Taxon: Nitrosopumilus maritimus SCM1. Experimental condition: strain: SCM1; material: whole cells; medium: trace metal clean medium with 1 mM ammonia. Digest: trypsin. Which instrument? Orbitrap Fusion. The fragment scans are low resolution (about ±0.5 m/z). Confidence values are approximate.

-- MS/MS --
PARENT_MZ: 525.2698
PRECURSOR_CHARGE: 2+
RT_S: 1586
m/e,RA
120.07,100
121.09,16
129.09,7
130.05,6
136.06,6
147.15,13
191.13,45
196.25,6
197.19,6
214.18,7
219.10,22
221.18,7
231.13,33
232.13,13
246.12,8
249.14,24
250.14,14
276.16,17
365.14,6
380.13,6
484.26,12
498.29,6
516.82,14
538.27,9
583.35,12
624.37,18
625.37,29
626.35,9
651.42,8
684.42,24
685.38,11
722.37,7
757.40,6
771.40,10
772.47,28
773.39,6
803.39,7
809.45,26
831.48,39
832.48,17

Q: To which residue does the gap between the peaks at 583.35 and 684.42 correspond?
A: Spacing 101.07 -> threonine (T), residue mass 101.05.

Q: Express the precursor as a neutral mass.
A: Using (m/z − 1.00728) × 2, the mass is 1048.525 Da.

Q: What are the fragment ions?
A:
147.15  y1 +K
484.26  y4 +SSY
583.35  y5 +V
684.42  y6 +T
831.48  y7 +F
219.10  b2 +AF
129.09  y1-H2O
380.13  y3-NH3
722.37  b7-H2O
191.13  a2
625.37  a6
120.07  imm. F
136.06  imm. Y
685.38  y6 13C
832.48  y7 13C

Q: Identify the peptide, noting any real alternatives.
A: AFFTVSSYK
Confidence: 0.99

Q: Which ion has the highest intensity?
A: mz=120.07; ion=imm. F; description=the immonium ion of phenylalanine